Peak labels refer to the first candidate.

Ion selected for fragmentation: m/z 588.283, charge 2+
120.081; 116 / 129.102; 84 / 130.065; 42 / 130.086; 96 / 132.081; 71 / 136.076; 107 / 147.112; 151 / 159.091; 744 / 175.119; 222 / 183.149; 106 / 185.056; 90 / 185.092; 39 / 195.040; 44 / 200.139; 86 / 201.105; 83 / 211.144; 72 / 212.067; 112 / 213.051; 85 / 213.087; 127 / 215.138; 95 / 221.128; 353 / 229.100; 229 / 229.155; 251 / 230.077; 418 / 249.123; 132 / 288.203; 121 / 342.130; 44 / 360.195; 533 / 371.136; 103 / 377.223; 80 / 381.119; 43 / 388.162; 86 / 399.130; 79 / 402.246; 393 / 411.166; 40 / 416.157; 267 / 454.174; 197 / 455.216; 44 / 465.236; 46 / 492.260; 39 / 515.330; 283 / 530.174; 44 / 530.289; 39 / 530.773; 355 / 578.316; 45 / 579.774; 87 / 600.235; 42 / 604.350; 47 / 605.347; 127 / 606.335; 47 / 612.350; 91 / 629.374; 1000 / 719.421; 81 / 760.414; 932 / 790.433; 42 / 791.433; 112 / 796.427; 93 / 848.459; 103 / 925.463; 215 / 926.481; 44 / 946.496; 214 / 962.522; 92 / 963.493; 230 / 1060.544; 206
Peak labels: 159.091 -> W immonium, 175.119 -> y1, 212.067 -> b2-H2O, 213.051 -> b2-NH3, 230.077 -> b2, 288.203 -> y2, 388.162 -> a3, 399.130 -> b3-NH3, 402.246 -> y3, 416.157 -> b3, 465.236 -> y7-NH3^2, 515.330 -> y4, 530.174 -> b4-NH3, 530.773 -> y8^2, 579.774 -> p-NH3^2, 612.350 -> y5-NH3, 629.374 -> y5, 760.414 -> y6, 946.496 -> y7, 1060.544 -> y8
Hits: {"DNWMNINLR": 0.99}
Chemical formula: C50H78N16O15S
Order taken from the database: none

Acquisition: Organism(s): Homo sapiens. Fragmented using HCD.